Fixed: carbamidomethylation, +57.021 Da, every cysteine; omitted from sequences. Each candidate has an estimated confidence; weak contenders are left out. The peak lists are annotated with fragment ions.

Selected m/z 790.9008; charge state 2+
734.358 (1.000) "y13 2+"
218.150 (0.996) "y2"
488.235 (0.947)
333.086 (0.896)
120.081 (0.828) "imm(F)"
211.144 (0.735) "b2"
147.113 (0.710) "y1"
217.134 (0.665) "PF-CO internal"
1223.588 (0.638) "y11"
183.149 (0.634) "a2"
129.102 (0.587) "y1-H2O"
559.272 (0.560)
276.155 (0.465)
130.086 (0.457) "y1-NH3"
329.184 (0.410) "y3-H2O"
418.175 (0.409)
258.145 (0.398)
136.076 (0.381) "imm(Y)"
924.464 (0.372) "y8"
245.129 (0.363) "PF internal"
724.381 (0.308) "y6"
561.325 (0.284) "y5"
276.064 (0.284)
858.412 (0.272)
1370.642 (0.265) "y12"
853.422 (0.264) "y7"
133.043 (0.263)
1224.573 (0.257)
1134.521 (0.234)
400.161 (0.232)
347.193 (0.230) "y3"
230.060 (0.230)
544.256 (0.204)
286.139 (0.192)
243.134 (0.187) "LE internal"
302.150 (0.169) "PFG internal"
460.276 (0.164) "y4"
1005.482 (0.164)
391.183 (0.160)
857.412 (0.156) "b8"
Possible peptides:
1. LPFGNQAEYTLEAK (99%)
Mods: none | Elemental formula: C72H109N17O23 | Calculated monoisotopic mass: 1579.7882 Da | Precursor error: -0.7 ppm | Share of listed intensity explained: 64% | Bond coverage: 11 of 13 | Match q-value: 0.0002 | Source protein: Complement C5 isoform X1 (c5, A0A1S3PRG9) | Taxon: Salmo salar | Order taken from the database: G4-Q6
Apparently also in the isolation window: CDGIEFDAIAPDEK, 2+, precursor 790.35. Ions: 276.064 b2; 276.155 y2; 333.086 b3; 391.183 y3; 488.235 y4; 559.272 y5; 1005.482 y9

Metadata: Species: Salmo salar. Recorded for this sample: material: blood serum. The protease here was trypsin. Mass spectrometer Q Exactive, fragmentation HCD.